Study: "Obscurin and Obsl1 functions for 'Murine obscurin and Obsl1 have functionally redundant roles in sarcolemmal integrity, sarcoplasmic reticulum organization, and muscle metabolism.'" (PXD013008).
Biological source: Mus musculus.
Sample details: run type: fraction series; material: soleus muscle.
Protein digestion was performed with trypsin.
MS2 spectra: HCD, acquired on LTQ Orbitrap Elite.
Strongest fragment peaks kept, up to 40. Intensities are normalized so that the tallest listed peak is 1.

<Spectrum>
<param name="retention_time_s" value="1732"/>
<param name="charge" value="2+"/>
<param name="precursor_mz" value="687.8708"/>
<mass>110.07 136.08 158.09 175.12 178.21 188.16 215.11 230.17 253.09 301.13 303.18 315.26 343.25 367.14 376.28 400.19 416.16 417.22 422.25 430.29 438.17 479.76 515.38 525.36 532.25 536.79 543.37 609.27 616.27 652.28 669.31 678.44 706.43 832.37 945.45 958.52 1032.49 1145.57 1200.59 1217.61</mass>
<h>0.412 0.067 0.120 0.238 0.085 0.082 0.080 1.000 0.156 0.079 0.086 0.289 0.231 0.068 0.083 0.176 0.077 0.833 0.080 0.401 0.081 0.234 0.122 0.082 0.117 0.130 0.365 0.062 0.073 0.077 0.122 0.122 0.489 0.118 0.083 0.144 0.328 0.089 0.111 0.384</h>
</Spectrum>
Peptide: [TMT6plex]-ISLYHDNAGR
Match probability: 0.99
Modified residues: a TMT 6/10/11-plex tag on the N-terminus; Molecular formula: C57[13C]4H96N17[15N]O18; Share of listed intensity explained: 88%; Bonds covered: 8 of 9; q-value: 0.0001; Species: Mus musculus; Observed mass: 1373.727 Da; Order not shown by the fragments: A8-G9
Identified fragments:
175.12  y1
303.18  y3
417.22  y4
532.25  y5
669.31  y6
832.37  y7
945.45  y8
1032.49  y9
343.25  b1
430.29  b2
543.37  b3
706.43  b4
422.25  b5 2+
958.52  b6
479.76  b6 2+
536.79  b7 2+
158.09  y1-NH3
215.11  y2-NH3
400.19  y4-NH3
652.28  y6-NH3
525.36  b3-H2O
315.26  a1
515.38  a3
678.44  a4
253.09  internal-HD
301.13  internal-YH
367.14  internal-HDN
416.16  internal-YHD
438.17  internal-HDNA
110.07  imm. H
136.08  imm. Y
230.17  intact tag